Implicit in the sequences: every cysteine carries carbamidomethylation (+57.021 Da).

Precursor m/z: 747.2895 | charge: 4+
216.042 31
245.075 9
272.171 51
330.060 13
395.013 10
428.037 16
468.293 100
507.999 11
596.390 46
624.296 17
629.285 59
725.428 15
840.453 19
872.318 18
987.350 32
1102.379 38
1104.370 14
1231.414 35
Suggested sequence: VREEDY(ph)DDEYDDDDYEDEKPVPR (confidence 0.99)
PTMs: phosphorylation on Y6
Theoretical neutral mass: 2985.1349 Da
Precursor mass error: -2.0 ppm
Matched peaks:
| m/z | ion |
|---|---|
| 216.042 | Imm-Y(ph) |
| 245.075 | internal-ED |
| 272.171 | y2 |
| 468.293 | y4 |
| 596.390 | y5 |
| 624.296 | y10++ |
| 629.285 | b5 |
| 725.428 | y6 |
| 840.453 | y7 |
| 872.318 | b6 |
| 987.350 | b7 |
| 1102.379 | b8 |
| 1231.414 | b9 |

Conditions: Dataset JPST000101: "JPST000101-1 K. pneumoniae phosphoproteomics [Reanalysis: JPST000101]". Taxonomy: Klebsiella pneumoniae. Conditions of this sample: extract: phosphopeptide enrichment. The digestion used trypsin. The data come from TripleTOF 5600.